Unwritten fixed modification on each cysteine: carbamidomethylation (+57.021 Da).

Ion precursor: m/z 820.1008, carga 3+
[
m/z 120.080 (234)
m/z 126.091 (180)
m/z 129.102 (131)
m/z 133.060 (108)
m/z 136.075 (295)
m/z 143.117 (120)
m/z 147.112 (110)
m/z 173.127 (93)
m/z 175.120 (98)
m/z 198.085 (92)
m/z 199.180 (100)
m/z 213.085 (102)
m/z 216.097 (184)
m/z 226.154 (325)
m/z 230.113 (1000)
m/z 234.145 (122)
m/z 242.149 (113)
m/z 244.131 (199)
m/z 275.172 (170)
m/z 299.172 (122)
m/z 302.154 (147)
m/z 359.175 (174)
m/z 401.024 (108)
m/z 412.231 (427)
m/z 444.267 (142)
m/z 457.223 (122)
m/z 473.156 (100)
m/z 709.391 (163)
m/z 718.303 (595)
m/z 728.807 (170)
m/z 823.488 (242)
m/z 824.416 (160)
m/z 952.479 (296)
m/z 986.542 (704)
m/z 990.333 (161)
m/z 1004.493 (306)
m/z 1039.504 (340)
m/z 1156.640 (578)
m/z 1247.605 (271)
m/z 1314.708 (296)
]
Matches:
* K(+42.01)MGILGIEMESAGLYLNAIHAGK: 0.40
* none of these: 0.60
Peak identities: {"986.542": "y9+", "1156.640": "y11+", "412.231": "y4+", "1314.708": "y13+", "136.075": "Y immonium", "823.488": "y8+", "216.097": "int SAG", "126.091": "K(ac)-NH3 immonium", "359.175": "b3+", "275.172": "y3+", "302.154": "b2+", "129.102": "y1-H2O+", "299.172": "int LNA", "143.117": "a1+", "242.149": "int AGL", "147.112": "y1+", "198.085": "int SAG-H2O"}

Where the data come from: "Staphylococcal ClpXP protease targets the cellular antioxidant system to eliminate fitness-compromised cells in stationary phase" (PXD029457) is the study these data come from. Organism(s): Staphylococcus aureus. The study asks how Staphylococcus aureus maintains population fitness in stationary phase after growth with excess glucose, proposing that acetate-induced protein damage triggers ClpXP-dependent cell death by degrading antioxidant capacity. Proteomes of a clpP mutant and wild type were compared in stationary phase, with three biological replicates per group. Protein cleavage by trypsin. The mass spectrometer was Orbitrap Fusion Lumos.